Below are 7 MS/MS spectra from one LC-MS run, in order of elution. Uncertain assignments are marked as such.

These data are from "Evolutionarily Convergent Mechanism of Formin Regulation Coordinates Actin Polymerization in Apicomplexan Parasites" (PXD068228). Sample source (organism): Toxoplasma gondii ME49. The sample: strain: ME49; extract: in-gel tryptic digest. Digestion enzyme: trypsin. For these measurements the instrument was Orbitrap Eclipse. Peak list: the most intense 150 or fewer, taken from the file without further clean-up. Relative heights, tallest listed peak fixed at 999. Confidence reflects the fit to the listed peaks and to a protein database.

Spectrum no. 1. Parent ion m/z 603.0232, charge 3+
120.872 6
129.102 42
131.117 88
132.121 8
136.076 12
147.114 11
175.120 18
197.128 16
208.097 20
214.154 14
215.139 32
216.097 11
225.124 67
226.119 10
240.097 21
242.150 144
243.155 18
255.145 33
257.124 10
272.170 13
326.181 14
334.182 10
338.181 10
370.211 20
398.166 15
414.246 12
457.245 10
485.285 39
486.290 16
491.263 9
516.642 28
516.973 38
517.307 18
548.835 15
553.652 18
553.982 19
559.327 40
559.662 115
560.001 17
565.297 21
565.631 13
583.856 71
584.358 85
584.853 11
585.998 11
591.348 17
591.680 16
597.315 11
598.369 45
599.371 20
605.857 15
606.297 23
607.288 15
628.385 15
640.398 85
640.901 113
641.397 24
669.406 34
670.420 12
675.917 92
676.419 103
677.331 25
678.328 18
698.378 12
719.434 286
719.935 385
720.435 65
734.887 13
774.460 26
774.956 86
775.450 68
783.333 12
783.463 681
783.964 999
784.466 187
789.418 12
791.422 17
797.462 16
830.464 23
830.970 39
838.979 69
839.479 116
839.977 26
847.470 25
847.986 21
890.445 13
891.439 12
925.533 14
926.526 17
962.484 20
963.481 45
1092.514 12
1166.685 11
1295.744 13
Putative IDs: {"LQQSALAK[Trimethyl]QQALAAAPR": "very likely"}
Labelled peaks:
- y1, 175.120
- y2, 272.170
- y4, 414.246
- y5, 485.285
- y6, 598.369
- y7, 669.406
- y8, 797.462
- y9, 925.533
- y11 2+, 583.856
- y12 2+, 640.398
- y13 2+, 675.917
- y14 2+, 719.434
- y15 2+, 783.463
- b2, 242.150
- b3, 370.211
- b4, 457.245
- y2-NH3, 255.145
- y3-NH3, 326.181
- y15-H2O 2+, 774.460
- y15-NH3 2+, 774.956
- y16-NH3 2+, 838.979
- b2-NH3, 225.124
- a2, 214.154
- internal-QS, 216.097
- internal-QQ, 257.124
- b2 13C, 243.155
- y5 13C, 486.290
- y11 2+ 13C, 584.358
- y6 13C, 599.371
- y12 2+ 13C, 640.901
- y12 2+ 13C2, 641.397
- y13 2+ 13C, 676.419
- y14 2+ 13C, 719.935
- y14 2+ 13C2, 720.435
- y15 2+ 13C, 783.964
- y15 2+ 13C2, 784.466
- y16-NH3 2+ 13C, 839.479
- y16-NH3 2+ 13C2, 839.977

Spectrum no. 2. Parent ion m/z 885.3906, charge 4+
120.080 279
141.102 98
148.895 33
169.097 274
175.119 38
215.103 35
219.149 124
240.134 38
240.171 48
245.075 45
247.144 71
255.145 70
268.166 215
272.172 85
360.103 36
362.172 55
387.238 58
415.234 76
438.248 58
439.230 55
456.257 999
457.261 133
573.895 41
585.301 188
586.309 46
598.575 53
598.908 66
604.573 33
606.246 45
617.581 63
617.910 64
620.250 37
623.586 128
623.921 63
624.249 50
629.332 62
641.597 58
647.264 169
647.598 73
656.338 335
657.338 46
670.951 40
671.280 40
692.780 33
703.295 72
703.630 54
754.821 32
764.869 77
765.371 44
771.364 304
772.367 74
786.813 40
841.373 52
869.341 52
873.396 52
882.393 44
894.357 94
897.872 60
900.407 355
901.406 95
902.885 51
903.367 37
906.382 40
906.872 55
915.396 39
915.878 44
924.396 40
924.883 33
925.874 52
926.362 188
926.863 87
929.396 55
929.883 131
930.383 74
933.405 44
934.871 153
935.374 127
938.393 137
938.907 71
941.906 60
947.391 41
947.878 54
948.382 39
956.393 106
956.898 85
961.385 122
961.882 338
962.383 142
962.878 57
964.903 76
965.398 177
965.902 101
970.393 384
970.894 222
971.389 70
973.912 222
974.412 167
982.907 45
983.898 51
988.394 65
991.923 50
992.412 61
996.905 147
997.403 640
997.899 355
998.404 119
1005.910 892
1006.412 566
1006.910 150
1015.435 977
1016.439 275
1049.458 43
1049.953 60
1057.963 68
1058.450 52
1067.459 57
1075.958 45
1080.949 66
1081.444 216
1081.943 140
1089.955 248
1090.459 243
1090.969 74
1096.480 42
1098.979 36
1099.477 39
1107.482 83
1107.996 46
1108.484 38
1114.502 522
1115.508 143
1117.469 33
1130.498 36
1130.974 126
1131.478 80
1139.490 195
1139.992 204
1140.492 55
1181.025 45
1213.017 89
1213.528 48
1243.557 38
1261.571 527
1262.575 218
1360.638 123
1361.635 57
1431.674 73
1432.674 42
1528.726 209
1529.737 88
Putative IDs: {"QGTGYM[Oxidation]VGHHTM[Dioxidation]SSTMGGAAPAVFVDEDAEPSPR": "long shot", "QGTGYM[Oxidation]VGHHTMSSTM[Dioxidation]GGAAPAVFVDEDAEPSPR": "long shot", "QGTGYMVGHHTM[Dioxidation]SSTM[Oxidation]GGAAPAVFVDEDAEPSPR": "long shot"}
Localization is not certain.
Labelled peaks for the first candidate:
- y1, 175.119
- y2, 272.172
- y4, 456.257
- y5, 585.301
- y6, 656.338
- y7, 771.364
- y8, 900.407
- y9, 1015.435
- y10, 1114.502
- y11, 1261.571
- y12, 1360.638
- y13, 1431.674
- y14, 1528.726
- y14 2+, 764.869
- b17 3+, 604.573
- b18 2+, 934.871
- b18 3+, 623.586
- b19 2+, 970.393
- b19 3+, 647.264
- b20 2+, 1005.910
- b21 3+, 703.295
- b22 2+, 1089.955
- b23 2+, 1139.490
- b24 2+, 1213.017
- y2-NH3, 255.145
- y4-H2O, 438.248
- y4-NH3, 439.230
- y8-H2O, 882.393
- y11-H2O, 1243.557
- b16-NH3 2+, 869.341
- b18-H2O 2+, 925.874
- b18-NH3 2+, 926.362
- b19-H2O 2+, 961.385
- b19-NH3 2+, 961.882
- b20-H2O 2+, 996.905
- b20-NH3 2+, 997.403
- b22-H2O 2+, 1080.949
- b22-NH3 2+, 1081.444
- b23-NH3 2+, 1130.974
- internal-AP-CO, 141.102
- internal-AP, 169.097
- internal-VD, 215.103
- internal-VF-CO, 219.149
- internal-AAP, 240.134
- internal-DE, 245.075
- internal-VF, 247.144
- internal-PAV, 268.166
- internal-DED, 360.103
- internal-FVD, 362.172
- internal-PAVF, 415.234
- internal-PAVFVD, 629.332
- immonium F, 120.080
- y4 13C, 457.261
- y5 13C, 586.309
- b18 3+ 13C, 623.921
- b18 3+ 13C2, 624.249
- b19 3+ 13C, 647.598
- y6 13C, 657.338
- b21 3+ 13C, 703.630
- y14 2+ 13C, 765.371
- y7 13C, 772.367
- y8 13C, 901.406
- b18-NH3 2+ 13C, 926.863
- b18 2+ 13C, 935.374
- b19-NH3 2+ 13C, 962.383
- b19-NH3 2+ 13C2, 962.878
- b19 2+ 13C, 970.894
- b19 2+ 13C2, 971.389
- b20-NH3 2+ 13C, 997.899
- b20-NH3 2+ 13C2, 998.404
- b20 2+ 13C, 1006.412
- b20 2+ 13C2, 1006.910
- y9 13C, 1016.439
- b22-NH3 2+ 13C, 1081.943
- b22 2+ 13C, 1090.459
- b22 2+ 13C2, 1090.969
- y10 13C, 1115.508
- b23-NH3 2+ 13C, 1131.478
- b23 2+ 13C, 1139.992
- b23 2+ 13C2, 1140.492
- b24 2+ 13C, 1213.528
- y11 13C, 1262.575
- y12 13C, 1361.635
- y13 13C, 1432.674
- y14 13C, 1529.737

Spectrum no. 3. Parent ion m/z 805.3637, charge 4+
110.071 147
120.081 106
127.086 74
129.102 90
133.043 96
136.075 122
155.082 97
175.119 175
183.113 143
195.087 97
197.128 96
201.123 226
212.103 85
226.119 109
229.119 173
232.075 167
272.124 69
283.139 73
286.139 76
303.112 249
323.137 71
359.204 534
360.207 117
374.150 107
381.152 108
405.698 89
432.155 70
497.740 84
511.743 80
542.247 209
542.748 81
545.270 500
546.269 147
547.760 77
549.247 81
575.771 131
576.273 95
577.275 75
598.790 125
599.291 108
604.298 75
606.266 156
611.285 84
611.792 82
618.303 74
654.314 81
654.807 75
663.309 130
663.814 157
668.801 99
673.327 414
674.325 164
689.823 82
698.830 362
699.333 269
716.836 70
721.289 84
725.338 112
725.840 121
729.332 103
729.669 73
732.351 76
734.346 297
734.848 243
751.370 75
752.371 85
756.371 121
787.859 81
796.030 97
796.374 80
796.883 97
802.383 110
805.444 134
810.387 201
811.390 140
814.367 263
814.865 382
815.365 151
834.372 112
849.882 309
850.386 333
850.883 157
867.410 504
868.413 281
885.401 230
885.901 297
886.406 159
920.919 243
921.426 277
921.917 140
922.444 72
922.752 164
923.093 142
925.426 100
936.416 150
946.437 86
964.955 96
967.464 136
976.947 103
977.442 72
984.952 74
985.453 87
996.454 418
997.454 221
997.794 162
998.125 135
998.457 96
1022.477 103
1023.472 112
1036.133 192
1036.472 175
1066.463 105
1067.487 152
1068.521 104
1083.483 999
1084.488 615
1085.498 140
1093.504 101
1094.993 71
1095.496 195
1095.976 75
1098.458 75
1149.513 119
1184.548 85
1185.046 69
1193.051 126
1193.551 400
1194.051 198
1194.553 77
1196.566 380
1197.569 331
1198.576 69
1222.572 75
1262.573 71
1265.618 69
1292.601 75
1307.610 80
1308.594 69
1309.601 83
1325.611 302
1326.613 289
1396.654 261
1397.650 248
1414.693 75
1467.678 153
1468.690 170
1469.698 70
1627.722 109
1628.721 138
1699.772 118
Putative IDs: {"LDGPAGEGHPVGYQAAAC[Carbamidomethyl]AAELSEGHQGEPSR": "near certain"}
Labelled peaks:
- y1, 175.119
- y3, 359.204
- y5, 545.270
- y6, 673.327
- y7, 810.387
- y7 2+, 405.698
- y8, 867.410
- y9, 996.454
- y10, 1083.483
- y10 2+, 542.247
- y11, 1196.566
- y11 2+, 598.790
- y12, 1325.611
- y12 2+, 663.309
- y13, 1396.654
- y13 2+, 698.830
- y14, 1467.678
- y14 2+, 734.346
- y15, 1627.722
- y15 2+, 814.367
- y16 2+, 849.882
- y17 2+, 885.401
- y18 2+, 920.919
- y19 2+, 984.952
- y21 2+, 1094.993
- y23 2+, 1193.051
- b2, 229.119
- b3, 286.139
- b9, 834.372
- b14 2+, 689.823
- b15 2+, 725.338
- y12-H2O, 1307.610
- y12-NH3, 1308.594
- y14-NH3 2+, 725.840
- y23-NH3 2+, 1184.548
- b15-NH3 2+, 716.836
- b17-NH3 2+, 787.859
- a2, 201.123
- internal-GP-CO, 127.086
- internal-GP, 155.082
- internal-GH, 195.087
- internal-PV, 197.128
- internal-GPA, 226.119
- internal-AC[Carbamidomethyl], 232.075
- internal-AAE, 272.124
- internal-GPAG, 283.139
- internal-AAC[Carbamidomethyl], 303.112
- internal-AAAC[Carbamidomethyl], 374.150
- internal-GEGH, 381.152
- internal-C[Carbamidomethyl]AAE, 432.155
- internal-PAGEGH, 549.247
- immonium H, 110.071
- immonium C(cam), 133.043
- immonium Y, 136.075
- y3 13C, 360.207
- y10 2+ 13C, 542.748
- y5 13C, 546.269
- y11 2+ 13C, 599.291
- y12 2+ 13C, 663.814
- y6 13C, 674.325
- y13 2+ 13C, 699.333
- y14 2+ 13C, 734.848
- y7 13C, 811.390
- y15 2+ 13C, 814.865
- y15 2+ 13C2, 815.365
- y16 2+ 13C, 850.386
- y16 2+ 13C2, 850.883
- y8 13C, 868.413
- y17 2+ 13C, 885.901
- y17 2+ 13C2, 886.406
- y18 2+ 13C, 921.426
- y19 2+ 13C, 985.453
- y9 13C, 997.454
- y9 13C2, 998.457
- y10 13C, 1084.488
- y10 13C2, 1085.498
- y23-NH3 2+ 13C, 1185.046
- y11 13C, 1197.569
- y11 13C2, 1198.576
- y12-NH3 13C, 1309.601
- y12 13C, 1326.613
- y13 13C, 1397.650
- y14 13C, 1468.690
- y14 13C2, 1469.698
- y15 13C, 1628.721

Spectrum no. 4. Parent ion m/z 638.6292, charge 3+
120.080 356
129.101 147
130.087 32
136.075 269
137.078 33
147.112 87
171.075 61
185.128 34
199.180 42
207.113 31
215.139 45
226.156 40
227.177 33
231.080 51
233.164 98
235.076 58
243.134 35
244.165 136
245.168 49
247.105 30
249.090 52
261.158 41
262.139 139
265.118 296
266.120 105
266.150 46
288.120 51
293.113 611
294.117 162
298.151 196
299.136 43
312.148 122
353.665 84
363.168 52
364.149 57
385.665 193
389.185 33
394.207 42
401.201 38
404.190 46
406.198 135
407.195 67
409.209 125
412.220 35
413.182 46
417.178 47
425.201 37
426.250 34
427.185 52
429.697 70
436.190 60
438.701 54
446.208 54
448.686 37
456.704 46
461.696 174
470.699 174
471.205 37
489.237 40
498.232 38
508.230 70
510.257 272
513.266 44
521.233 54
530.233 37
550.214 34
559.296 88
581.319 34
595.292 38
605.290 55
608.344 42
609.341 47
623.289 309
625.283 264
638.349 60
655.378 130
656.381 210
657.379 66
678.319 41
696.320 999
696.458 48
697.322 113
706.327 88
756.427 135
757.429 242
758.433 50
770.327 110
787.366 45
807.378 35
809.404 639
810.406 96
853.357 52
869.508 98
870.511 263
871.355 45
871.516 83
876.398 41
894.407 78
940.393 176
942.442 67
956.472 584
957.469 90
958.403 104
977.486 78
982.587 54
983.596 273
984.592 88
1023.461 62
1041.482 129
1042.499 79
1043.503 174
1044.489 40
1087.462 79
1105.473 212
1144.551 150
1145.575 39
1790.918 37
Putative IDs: {"KSMM[Dioxidation]IM[Oxidation]TSFIADTFDK": "toss-up", "KSM[Dioxidation]MIM[Oxidation]TSFIADTFDK": "toss-up"}
Localization is not certain.
Labelled peaks for the first candidate:
- y1, 147.112
- y2, 262.139
- y3, 409.209
- y4, 510.257
- y5, 625.283
- y6, 696.320
- y7, 809.404
- y8, 956.472
- y9, 1043.503
- y10, 1144.551
- b5, 623.289
- b5 2+, 312.148
- b6, 770.327
- b6 2+, 385.665
- b7 2+, 436.190
- b8, 958.403
- b9, 1105.473
- y1-H2O, 129.101
- y1-NH3, 130.087
- b6-CH4SO, 706.327
- b7-CH4SO, 807.378
- b7-H2O, 853.357
- b7-H2O 2+, 427.185
- b8-CH4SO, 894.407
- b8-H2O, 940.393
- b8-H2O 2+, 470.699
- b9-H2O, 1087.462
- a5, 595.292
- internal-IA, 185.128
- internal-M[Oxidation]T-H2O, 231.080
- internal-FI-CO, 233.164
- internal-M[Oxidation]T, 249.090
- internal-FI, 261.158
- internal-ADT, 288.120
- internal-DTF, 364.149
- internal-IADT, 401.201
- immonium F, 120.080
- b8-H2O 2+ 13C, 471.205
- y6 13C, 697.322
- y7 13C, 810.406
- y8 13C, 957.469

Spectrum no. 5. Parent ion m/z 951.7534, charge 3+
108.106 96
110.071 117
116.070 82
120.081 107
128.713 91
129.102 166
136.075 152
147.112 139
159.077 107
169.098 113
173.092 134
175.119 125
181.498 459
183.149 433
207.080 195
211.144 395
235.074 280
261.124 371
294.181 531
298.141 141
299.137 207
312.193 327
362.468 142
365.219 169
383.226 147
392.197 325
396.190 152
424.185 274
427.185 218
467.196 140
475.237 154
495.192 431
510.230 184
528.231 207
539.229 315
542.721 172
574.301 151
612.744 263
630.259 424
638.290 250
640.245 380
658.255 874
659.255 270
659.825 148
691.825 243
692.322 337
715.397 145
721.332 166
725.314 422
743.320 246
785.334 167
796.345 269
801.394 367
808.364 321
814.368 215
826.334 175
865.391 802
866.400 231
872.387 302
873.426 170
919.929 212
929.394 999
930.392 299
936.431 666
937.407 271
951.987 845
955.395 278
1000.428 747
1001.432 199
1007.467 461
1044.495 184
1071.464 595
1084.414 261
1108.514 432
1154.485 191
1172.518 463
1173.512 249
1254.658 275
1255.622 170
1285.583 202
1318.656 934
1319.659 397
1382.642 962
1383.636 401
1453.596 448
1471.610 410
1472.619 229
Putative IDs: {"M[Oxidation]SPYYPAEETGASAPLTAAGSMVM[Dioxidation]GGMK": "toss-up", "M[Oxidation]SPYYPAEETGASAPLTAAGSM[Dioxidation]VMGGMK": "long shot", "M[Oxidation]SPYYPAEETGASAPLTAAGSMVMGGM[Dioxidation]K": "long shot"}
Localization is not certain.
Labelled peaks for the first candidate:
- y1, 147.112
- y4, 392.197
- y7, 785.334
- y9, 929.394
- y10, 1000.428
- y11, 1071.464
- y12, 1172.518
- y13, 1285.583
- y14, 1382.642
- y14 2+, 691.825
- b2, 235.074
- b4, 495.192
- b5, 658.255
- b7, 826.334
- b8, 955.395
- b9, 1084.414
- b14, 1471.610
- y1-H2O, 129.102
- y2-NH3, 261.124
- y12-H2O, 1154.485
- b5-H2O, 640.245
- b14-H2O, 1453.596
- a2, 207.080
- a4, 467.196
- a5, 630.259
- internal-PLT-H2O, 294.181
- internal-PAE, 298.141
- internal-PLT, 312.193
- internal-PYY, 424.185
- internal-PAEE, 427.185
- internal-PAEET, 528.231
- immonium Y, 136.075
- b5 13C, 659.255
- y14 2+ 13C, 692.322
- y9 13C, 930.392
- y10 13C, 1001.432
- y12 13C, 1173.512
- y14 13C, 1383.636
- b14 13C, 1472.619

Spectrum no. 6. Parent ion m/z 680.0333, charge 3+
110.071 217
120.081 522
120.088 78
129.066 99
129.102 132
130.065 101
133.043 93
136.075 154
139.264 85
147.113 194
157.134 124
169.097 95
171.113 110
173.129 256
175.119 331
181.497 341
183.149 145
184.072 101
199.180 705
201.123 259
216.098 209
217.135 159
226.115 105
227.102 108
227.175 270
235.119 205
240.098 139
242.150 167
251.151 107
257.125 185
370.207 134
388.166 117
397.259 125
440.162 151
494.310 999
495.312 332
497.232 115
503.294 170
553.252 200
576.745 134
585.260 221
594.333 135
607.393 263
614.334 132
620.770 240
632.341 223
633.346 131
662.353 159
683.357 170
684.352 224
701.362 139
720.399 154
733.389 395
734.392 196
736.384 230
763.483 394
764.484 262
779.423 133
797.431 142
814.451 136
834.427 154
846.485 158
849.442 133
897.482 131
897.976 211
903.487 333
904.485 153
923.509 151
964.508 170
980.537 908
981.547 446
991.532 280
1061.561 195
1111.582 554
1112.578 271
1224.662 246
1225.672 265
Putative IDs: {"IIQQMSILMGC[Carbamidomethyl]GVLPHLK": "very likely"}
Labelled peaks:
- y1, 147.113
- y3, 397.259
- y4, 494.310
- y5, 607.393
- y7, 763.483
- y8, 923.509
- y9, 980.537
- y10, 1111.582
- y11, 1224.662
- b2, 227.175
- b5, 614.334
- b6, 701.362
- b7, 814.451
- y1-H2O, 129.102
- b6-H2O, 683.357
- b7-NH3, 797.431
- a2, 199.180
- internal-IQQ, 370.207
- internal-QQM, 388.166
- immonium H, 110.071
- immonium C(cam), 133.043
- y4 13C, 495.312
- y7 13C, 764.484
- y9 13C, 981.547
- y10 13C, 1112.578
- y11 13C, 1225.672

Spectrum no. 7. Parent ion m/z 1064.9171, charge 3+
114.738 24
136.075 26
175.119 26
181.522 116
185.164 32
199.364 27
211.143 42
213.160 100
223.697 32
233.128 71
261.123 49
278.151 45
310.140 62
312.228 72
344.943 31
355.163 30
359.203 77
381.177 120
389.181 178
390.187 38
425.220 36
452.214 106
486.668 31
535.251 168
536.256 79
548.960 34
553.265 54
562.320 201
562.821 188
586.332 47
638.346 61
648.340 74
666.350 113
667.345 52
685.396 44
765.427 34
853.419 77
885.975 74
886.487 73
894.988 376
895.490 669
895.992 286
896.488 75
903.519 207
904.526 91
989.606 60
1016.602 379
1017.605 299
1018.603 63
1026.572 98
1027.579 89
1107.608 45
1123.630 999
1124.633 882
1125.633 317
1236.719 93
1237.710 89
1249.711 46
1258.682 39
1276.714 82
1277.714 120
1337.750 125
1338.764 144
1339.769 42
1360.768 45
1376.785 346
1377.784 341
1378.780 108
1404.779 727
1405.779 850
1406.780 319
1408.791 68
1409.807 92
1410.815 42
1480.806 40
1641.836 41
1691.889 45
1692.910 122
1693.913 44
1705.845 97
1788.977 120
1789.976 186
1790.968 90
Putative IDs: {"YVEK[Trimethyl]VIEIPYQPPDAATLPPLMVGGLPSR": "likely"}
Labelled peaks:
- y1, 175.119
- y3, 359.203
- y6, 586.332
- y7, 685.396
- y10, 1026.572
- y11, 1123.630
- y12, 1236.719
- y13, 1337.750
- y14, 1408.791
- y17, 1691.889
- y18, 1788.977
- y18 2+, 894.988
- b4, 562.320
- b7, 903.519
- b8, 1016.602
- b10, 1276.714
- b11, 1404.779
- y18-H2O 2+, 885.975
- b7-NH3, 886.487
- a11, 1376.785
- internal-VI-CO, 185.164
- internal-IP, 211.143
- internal-VI, 213.160
- internal-PY-CO, 233.128
- internal-PY, 261.123
- internal-PPD, 310.140
- internal-PDAA, 355.163
- internal-PPDA, 381.177
- internal-PYQ, 389.181
- internal-PPDAA, 452.214
- internal-PPDAAT, 553.265
- immonium Y, 136.075
- internal-PYQ 13C, 390.187
- y18 2+ 13C, 895.490
- y18 2+ 13C2, 895.992
- y18 2+ 13C3, 896.488
- b7 13C, 904.526
- b8 13C, 1017.605
- b8 13C2, 1018.603
- y10 13C, 1027.579
- y11 13C, 1124.633
- y11 13C2, 1125.633
- b10 13C, 1277.714
- y13 13C, 1338.764
- y13 13C2, 1339.769
- a11 13C, 1377.784
- a11 13C2, 1378.780
- b11 13C, 1405.779
- b11 13C2, 1406.780
- y18 13C, 1789.976
- y18 13C2, 1790.968